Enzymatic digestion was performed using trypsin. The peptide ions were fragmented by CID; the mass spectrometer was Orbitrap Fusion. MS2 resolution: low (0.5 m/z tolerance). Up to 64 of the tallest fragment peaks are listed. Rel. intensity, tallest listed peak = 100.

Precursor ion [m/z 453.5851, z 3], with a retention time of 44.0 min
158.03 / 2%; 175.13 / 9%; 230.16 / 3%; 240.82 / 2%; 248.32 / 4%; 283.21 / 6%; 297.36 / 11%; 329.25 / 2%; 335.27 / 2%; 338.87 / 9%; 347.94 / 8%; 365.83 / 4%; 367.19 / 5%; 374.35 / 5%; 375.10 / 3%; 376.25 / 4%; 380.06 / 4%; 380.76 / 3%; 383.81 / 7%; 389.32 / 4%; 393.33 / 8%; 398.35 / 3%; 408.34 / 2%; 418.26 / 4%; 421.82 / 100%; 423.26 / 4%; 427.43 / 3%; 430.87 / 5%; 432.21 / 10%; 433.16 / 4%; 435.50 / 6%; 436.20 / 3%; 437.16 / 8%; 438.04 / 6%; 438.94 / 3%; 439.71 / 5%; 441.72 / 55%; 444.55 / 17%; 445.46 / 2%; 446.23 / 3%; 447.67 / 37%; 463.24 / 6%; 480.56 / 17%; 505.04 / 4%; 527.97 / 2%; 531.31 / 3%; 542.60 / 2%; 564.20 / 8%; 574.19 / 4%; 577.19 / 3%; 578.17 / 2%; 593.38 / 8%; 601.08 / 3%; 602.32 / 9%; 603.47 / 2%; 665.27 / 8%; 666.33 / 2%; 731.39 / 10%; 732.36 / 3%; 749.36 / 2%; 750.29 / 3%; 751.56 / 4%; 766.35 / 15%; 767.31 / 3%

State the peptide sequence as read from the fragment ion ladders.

Given a precursor m/z of 453.5851 and a charge of 3+, the neutral mass equals 1357.733 Da.

Stepping through the y ions from the C-terminus, beginning from water plus a proton (19.018):
y1 175.13: +156.11 = R
y3 463.24: +288.11 = a gap that may be C(+57.02) + Q (this step gives no order)
y4 564.20: +100.96 = T
y5 665.27: +101.07 = T
y6 766.35: +101.08 = T
From the last y ion to the intact peptide (MH+): 592.39 = a stretch that the mass alone does not identify

The b ladder begins at 1.007 (a proton) and is read from the N-terminus:
b1 367.19: +366.18 = H with the terminal +229.16
b3 593.38: +226.19 = a gap that may be E + P, or L/I + L/I (this step gives no order)

The steps fix [TMT6plex]-H{226.19}TTT{288.11}R, where a mass stands for residues that they leave open.

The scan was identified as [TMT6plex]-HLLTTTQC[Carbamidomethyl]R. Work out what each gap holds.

Gap 226.19 -> LL (226.168)
Gap 288.11 -> QC[Carbamidomethyl] (288.089)
Peptide mass: 1357.734 Da (calculated).

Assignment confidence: 99%
Fragment matches: 447.67 precursor-H2O(3+), 766.35 y6, 297.36 b3(2+), 338.87 b4-H2O(2+), 175.13 y1, 564.20 y4, 347.94 b4(2+), 665.27 y5, 593.38 b3, 463.24 y3, 367.19 b1, 767.31 y6+i, 666.33 y5+i